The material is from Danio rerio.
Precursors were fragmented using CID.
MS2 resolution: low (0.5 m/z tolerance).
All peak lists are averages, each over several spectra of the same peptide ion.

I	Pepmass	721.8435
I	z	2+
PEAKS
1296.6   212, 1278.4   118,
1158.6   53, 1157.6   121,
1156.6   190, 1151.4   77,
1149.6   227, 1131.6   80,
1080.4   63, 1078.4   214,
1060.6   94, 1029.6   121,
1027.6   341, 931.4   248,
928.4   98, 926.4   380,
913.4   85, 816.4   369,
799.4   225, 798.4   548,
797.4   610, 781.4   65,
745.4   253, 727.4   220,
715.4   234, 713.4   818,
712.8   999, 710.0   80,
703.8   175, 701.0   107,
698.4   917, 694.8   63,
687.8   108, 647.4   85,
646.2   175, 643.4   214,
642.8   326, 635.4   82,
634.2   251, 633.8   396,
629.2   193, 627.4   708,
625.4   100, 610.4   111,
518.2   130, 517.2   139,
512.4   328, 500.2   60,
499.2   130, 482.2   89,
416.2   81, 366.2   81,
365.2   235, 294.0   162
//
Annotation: 294.0 = y2; 365.2 = y3; 366.2 = y3 13C; 416.2 = b4; 499.2 = b5-H2O; 512.4 = y4; 517.2 = b5; 610.4 = y5-NH3; 627.4 = y5; 629.2 = b6-NH3; 642.8 = y11 2+; 646.2 = b6; 698.4 = y6; 712.8 = parent-H2O 2+; 727.4 = b7-H2O; 745.4 = b7; 797.4 = y7; 816.4 = b8; 913.4 = b9-H2O; 926.4 = y8; 931.4 = b9; 1027.6 = y9; 1060.6 = b10-H2O; 1078.4 = b10; 1131.6 = b11-H2O; 1149.6 = b11; 1156.6 = y10; 1157.6 = y10 13C; 1296.6 = b12
Likeliest peptide: SAQETEVADFAFK
Estimated probability: 99%
Calculated mass: 1441.6725 Da; Species: Danio rerio; Residues whose order the peaks leave open: S1-A2